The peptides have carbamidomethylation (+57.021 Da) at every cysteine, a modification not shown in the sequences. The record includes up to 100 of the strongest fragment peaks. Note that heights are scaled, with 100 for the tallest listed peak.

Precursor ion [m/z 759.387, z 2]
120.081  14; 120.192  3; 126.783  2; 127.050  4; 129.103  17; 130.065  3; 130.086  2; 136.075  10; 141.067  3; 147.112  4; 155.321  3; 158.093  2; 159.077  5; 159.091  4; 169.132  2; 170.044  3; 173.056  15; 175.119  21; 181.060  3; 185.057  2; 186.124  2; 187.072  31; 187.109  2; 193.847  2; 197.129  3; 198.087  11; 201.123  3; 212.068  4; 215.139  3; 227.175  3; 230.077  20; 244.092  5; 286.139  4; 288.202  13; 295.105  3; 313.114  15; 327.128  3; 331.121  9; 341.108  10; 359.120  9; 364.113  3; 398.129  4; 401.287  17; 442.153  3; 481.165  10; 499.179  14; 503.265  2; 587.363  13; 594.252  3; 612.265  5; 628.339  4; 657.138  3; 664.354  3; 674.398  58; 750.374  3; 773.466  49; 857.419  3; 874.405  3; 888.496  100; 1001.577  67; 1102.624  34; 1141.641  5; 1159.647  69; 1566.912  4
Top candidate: GDGEGTLDVSWLLR (high, 99%)
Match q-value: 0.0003
Taxon: Verticillium dahliae
Neutral mass: 1516.759 Da
Peptide ends: one end was not made by the enzyme
Order not shown by the fragments: G1-D2
What each peak is:
m/z 141.067: internal-GT-H2O
m/z 158.093: y1-NH3
m/z 159.077: internal-GT
m/z 159.091: immonium W
m/z 173.056: b2
m/z 175.119: y1
m/z 187.072: internal-GE
m/z 187.109: internal-VS
m/z 197.129: internal-TL-H2O
m/z 212.068: b3-H2O
m/z 215.139: internal-TL
m/z 227.175: internal-LL
m/z 230.077: b3
m/z 244.092: internal-GEG
m/z 288.202: y2
m/z 341.108: b4-H2O
m/z 359.120: b4
m/z 398.129: b5-H2O
m/z 401.287: y3
m/z 499.179: b6-H2O
m/z 587.363: y4
m/z 612.265: b7-H2O
m/z 664.354: y12-H2O 2+
m/z 674.398: y5
m/z 750.374: precursor-H2O 2+
m/z 773.466: y6
m/z 888.496: y7
m/z 1001.577: y8
m/z 1102.624: y9
m/z 1141.641: y10-H2O
m/z 1159.647: y10

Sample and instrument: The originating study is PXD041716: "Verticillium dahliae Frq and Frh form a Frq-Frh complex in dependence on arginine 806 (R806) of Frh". Organism(s): Verticillium dahliae JR2. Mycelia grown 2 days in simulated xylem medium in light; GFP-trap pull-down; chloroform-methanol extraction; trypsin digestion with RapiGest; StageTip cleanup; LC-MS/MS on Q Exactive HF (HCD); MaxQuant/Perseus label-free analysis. Recorded for this sample: strain: JR2; material: mycelium; medium: simulated xylem medium; time: 2 days; extract: GFP pull-down eluate. The peptides result from digestion with trypsin. Instrument | Q Exactive HF. Where isotope peaks gave a fragment's charge, it was converted to its singly charged m/z.